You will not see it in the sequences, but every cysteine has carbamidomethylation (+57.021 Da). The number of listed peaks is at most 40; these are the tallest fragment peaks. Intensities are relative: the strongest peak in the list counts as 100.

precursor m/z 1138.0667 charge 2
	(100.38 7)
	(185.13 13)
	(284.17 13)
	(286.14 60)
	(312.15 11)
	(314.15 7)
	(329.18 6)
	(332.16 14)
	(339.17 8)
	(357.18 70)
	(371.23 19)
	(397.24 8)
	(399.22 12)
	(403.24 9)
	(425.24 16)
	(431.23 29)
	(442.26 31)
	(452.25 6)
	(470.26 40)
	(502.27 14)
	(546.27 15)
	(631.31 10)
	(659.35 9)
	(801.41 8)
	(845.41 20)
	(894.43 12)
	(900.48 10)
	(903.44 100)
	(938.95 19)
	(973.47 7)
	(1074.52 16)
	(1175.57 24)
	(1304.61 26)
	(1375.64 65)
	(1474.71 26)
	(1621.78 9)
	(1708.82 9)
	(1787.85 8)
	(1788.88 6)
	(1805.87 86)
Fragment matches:
903.44,y16 2+
1805.87,y16
357.18,internal GDLA
1375.64,y12
286.14,b3
470.26,b5
442.26,a5
1304.61,y11
1474.71,y13
1175.57,y10
845.41,y7
938.95,y17 2+
371.23,a4
1074.52,y9
546.27,y4
332.16,internal PSF
502.27,internal PSFVA
284.17,y2
185.13,internal LA
894.43,y16-H2O 2+
399.22,b4
900.48,b9
631.31,internal PSFVAE
659.35,y5
1621.78,y14
1708.82,y15
1787.85,y16-H2O
801.41,b8
973.47,y8
314.15,internal PSF-H2O
452.25,b5-H2O
Top hit: LGDLAPSFVAETTQGEIDFHK
Match probability: 99%
Modifications: none | Molecular formula: C102H155N25O34 | Mass error: +0.9 ppm | Bond coverage: 15 of 20 | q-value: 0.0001 | Protein match: Peroxiredoxin (AXG93_903s1190, A0A176VZA8) | Position in protein: 42-62 | Species: Marchantia polymorpha | Neutral mass: 2274.119 Da | Order not fixed by the main ion series: L1-D3, G15-E16, D18-F19, H20-K21

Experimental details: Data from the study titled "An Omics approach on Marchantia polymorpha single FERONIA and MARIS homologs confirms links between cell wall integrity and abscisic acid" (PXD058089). This sample is of Marchantia polymorpha origin. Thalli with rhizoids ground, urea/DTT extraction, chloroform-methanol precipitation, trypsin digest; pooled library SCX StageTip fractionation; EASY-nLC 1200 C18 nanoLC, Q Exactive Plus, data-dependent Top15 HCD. Sample details: run type: fraction series; material: thallus with rhizoids; pooled conditions: Tak-1, Tak-2, Mpfer-1, Mpmri-1; extract: strong cation exchange fractionation; fraction: SCX fraction 7. The proteins had been digested by trypsin. Data were collected with HCD fragmentation on Q Exactive Plus.